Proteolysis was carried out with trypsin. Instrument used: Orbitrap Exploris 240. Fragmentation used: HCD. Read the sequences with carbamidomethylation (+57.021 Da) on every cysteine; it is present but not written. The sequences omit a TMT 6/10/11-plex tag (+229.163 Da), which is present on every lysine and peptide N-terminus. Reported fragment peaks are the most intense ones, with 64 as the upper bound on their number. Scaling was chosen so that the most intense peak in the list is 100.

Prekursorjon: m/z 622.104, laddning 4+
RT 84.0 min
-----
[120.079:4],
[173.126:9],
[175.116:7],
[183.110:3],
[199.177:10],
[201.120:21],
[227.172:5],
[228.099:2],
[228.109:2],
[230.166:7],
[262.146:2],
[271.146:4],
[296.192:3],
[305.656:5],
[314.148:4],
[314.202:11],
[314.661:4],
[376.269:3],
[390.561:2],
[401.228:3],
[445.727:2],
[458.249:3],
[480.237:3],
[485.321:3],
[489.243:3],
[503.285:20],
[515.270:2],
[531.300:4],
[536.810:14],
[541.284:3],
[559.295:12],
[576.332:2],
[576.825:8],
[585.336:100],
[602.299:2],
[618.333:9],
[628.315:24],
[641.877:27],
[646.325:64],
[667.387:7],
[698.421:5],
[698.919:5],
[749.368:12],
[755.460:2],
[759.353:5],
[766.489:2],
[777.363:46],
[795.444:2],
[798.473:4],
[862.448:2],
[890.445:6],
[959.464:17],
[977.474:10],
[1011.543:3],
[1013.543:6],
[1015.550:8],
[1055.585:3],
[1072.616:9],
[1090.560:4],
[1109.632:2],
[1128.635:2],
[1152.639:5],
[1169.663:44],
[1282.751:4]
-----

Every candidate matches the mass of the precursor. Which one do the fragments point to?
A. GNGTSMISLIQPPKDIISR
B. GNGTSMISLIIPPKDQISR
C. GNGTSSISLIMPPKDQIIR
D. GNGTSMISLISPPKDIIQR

B, GNGTSMISLIIPPKDQISR.

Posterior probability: 99%
Annotation: 175.116 y1 | 262.146 y2 | 503.285 y4 | 1072.616 y7 | 536.810 y7++ | 1169.663 y8 | 585.336 y8++ | 390.561 y8+++ | 1282.751 y9 | 641.877 y9++ | 698.421 y10++ | 798.473 y12++ | 401.228 b2 | 458.249 b3 | 559.295 b4 | 646.325 b5 | 777.363 b6 | 890.445 b7 | 977.474 b8 | 1090.560 b9 | 1055.585 y7-NH3 | 1152.639 y8-NH3 | 576.332 y8-H2O++ | 576.825 y8-NH3++ | 541.284 b4-H2O | 628.315 b5-H2O | 759.353 b6-H2O | 959.464 b8-H2O | 531.300 a4 | 618.333 a5 | 749.368 a6 | 862.448 a7 | 173.126 IS-CO internal | 183.110 IS-H2O internal | 199.177 LI-CO internal | 201.120 IS internal | 227.172 LI internal | 296.192 ISL-H2O internal | 314.202 ISL internal | 667.387 PPKD internal | 795.444 PPKDQ internal | 230.166 tag ion | 698.919 y10++ isotope